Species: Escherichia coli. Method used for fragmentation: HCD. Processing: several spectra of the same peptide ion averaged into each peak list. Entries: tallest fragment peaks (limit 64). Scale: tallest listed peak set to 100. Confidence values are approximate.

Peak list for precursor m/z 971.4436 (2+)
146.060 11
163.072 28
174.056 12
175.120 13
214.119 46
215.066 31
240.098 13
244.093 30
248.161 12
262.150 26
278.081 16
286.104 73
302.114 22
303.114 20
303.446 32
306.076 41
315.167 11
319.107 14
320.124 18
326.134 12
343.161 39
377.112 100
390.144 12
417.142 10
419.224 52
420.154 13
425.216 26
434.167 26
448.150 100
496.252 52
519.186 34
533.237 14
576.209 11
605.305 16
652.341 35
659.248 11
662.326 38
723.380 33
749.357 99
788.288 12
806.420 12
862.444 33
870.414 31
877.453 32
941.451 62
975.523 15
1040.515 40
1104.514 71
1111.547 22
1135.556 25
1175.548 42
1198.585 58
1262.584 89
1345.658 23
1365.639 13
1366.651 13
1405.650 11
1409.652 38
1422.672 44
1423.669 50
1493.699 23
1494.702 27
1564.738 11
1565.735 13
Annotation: {"175.120": "y_1", "262.150": "y_2", "425.216": "y_3", "496.252": "y_4", "652.341": "y_6", "723.380": "y_7", "870.414": "y_8", "941.451": "y_9", "1104.514": "y_10", "1175.548": "y_11", "1262.584": "y_12", "1409.652": "y_13", "214.119": "b_2", "343.161": "b_3", "533.237": "b_4", "806.420": "y_8-CH4SO", "877.453": "y_9-CH4SO", "1040.515": "y_10-CH4SO", "1111.547": "y_11-CH4SO", "1198.585": "y_12-CH4SO", "1345.658": "y_13-CH4SO", "326.134": "b_3-NH3", "315.167": "a_3", "434.167": "int. NEW(+3.99)"}
Candidate sequences:
  VNEW(+3.99)FSAYAM(+15.99)AGVAYSR: high
PTMs: oxidation to kynurenine on W4 and oxidation on M10
Calculated mass: 1940.8727 Da
Backbone bonds with an ion: 14 of 16
Stretches of unproven order: V1-N2, G12-V13